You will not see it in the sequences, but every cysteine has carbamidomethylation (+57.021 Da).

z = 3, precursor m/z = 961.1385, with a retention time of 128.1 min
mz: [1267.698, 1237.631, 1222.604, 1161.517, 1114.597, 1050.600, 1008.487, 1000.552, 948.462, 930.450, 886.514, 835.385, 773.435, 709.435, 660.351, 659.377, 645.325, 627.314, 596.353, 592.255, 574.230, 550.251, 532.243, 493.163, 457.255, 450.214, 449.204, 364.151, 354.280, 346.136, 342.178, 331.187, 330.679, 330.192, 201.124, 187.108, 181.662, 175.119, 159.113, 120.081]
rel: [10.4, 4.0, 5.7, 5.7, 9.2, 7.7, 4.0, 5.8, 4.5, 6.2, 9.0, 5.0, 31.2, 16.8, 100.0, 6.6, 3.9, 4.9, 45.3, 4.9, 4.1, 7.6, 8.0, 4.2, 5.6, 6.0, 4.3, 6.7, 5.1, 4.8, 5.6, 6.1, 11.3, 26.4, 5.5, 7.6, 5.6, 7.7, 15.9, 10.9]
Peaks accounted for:
m/z 120.081: imm(F)
m/z 159.113: a2
m/z 175.119: y1
m/z 187.108: b2
m/z 330.679: y5++
m/z 342.178: internal INN
m/z 364.151: internal FDT
m/z 449.204: b4
m/z 450.214: y3
m/z 493.163: internal M[+15.9949]TED
m/z 532.243: b5-H2O
m/z 550.251: b5
m/z 596.353: y5-CH4SO
m/z 645.325: b6-H2O
m/z 660.351: y5
m/z 709.435: y6-CH4SO
m/z 773.435: y6
m/z 835.385: b8
m/z 886.514: y7
m/z 930.450: b9-H2O
m/z 948.462: b9
m/z 1050.600: y9-CH4SO
m/z 1114.597: y9
What it could be:
1) SVFDTLDGIDVM[+15.9949]TEDINNLLPLM[+15.9949]QR, very strong
Elemental formula: C123H201N31O44S2 | Calculated monoisotopic mass: 2880.3885 Da | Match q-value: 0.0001 | Protein: Siderophore exporter MmpL5 (mmpL5, P9WJV1) | Location: 602-626 | Observed mass: 2880.394 Da | Stretches of unproven order: S1-V2, F3-D4, L6-G8, D10-I16, P21-L22, M23-Q24

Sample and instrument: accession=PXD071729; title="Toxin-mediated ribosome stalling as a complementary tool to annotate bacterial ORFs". Organism of origin: Mycobacterium tuberculosis H37Rv. Proteins were subjected to digestion with trypsin. MS instrument: Orbitrap Eclipse.